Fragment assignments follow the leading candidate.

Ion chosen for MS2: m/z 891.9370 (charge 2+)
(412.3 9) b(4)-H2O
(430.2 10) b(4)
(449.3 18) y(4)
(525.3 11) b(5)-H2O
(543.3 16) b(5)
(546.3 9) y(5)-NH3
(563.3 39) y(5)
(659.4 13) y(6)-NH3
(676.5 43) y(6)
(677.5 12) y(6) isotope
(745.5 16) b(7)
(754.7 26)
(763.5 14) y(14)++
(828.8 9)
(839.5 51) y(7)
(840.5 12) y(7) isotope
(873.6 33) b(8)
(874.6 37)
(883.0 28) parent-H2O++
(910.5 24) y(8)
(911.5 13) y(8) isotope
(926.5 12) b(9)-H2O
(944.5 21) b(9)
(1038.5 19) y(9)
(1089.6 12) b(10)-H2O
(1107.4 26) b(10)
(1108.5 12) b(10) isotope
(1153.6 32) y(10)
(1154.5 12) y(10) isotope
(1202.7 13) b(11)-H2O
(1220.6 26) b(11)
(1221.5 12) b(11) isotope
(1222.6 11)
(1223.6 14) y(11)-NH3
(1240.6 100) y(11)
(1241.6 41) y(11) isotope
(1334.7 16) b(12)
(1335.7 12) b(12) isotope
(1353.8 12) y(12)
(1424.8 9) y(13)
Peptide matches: {"AWTAISDQAYLNSQSK": "99%"}
Mods: none | Elemental formula: C78H119N21O27 | Calculated monoisotopic mass: 1781.8584 Da | Precursor error: +0.6 ppm | Matched intensity: 90%

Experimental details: Species in the dataset: Bathymodiolus thermophilus and Bathymodiolus azoricus. Sample details: material: gill tissue. Proteins were digested with trypsin. Fragment tolerance: 0.5 m/z.